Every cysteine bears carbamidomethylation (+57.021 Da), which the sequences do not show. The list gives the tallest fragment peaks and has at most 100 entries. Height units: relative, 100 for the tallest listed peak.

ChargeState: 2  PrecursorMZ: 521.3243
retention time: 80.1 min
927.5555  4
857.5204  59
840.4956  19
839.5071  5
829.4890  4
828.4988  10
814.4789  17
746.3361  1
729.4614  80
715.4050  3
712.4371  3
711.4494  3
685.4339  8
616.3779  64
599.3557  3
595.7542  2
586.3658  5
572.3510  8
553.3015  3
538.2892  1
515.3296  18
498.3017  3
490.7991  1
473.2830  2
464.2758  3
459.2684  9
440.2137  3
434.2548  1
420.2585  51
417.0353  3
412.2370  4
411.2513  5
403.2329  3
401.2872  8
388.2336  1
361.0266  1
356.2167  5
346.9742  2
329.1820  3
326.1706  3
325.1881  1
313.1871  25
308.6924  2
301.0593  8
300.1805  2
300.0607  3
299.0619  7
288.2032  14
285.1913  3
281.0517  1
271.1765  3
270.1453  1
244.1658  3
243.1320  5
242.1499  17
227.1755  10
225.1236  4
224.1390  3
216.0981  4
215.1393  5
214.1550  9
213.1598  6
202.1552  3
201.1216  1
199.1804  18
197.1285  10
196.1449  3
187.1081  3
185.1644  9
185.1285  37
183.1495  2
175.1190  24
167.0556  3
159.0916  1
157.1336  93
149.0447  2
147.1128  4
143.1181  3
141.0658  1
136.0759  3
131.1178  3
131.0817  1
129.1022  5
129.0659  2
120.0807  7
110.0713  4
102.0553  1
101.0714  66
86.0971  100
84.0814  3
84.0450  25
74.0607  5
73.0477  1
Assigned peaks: {"175.12": "y1+ +R", "288.20": "y2+ +L", "401.29": "y3+ +I", "515.33": "y4+ +N", "616.38": "y5+ +T", "308.69": "y5++", "729.46": "y6+ +L", "857.52": "y7+ +Q", "185.13": "b2+ +AL", "313.19": "b3+ +Q", "271.18": "y2-NH3+", "498.30": "y4-NH3+", "599.36": "y5-NH3+", "300.18": "y5-NH3++", "711.45": "y6-H2O+", "712.44": "y6-NH3+", "839.51": "y7-H2O+", "840.50": "y7-NH3+", "420.26": "y7-H2O++", "157.13": "a2+", "285.19": "a3+", "197.13": "int. LT-H2O", "199.18": "int. IL-CO", "214.16": "int. LQ-CO", "215.14": "int. LT", "216.10": "int. TN", "227.18": "int. IL", "242.15": "int. LQ", "329.18": "int. LTN", "74.06": "T immonium", "84.05": "Q-NH3 immonium", "86.10": "L/I immonium", "101.07": "Q immonium"}
Top candidate: ALQLTNILR
Conf.: very high, 99%
Lower-ranked matches: none
Modifications: none
Chemical formula: C46H84N14O13
Calculated monoisotopic mass: 1040.6342 Da
Mass error: -0.2 ppm
Cleavages seen: 7 of 8
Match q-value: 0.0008
Stretches of unproven order: A1-L2

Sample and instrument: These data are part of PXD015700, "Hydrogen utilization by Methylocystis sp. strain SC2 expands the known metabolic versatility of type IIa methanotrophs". Sample species: Methylocystis hydrogenophila. The sample: strain: SC2; material: cells. The proteins were cleaved with trypsin. Instrument used: Q Exactive.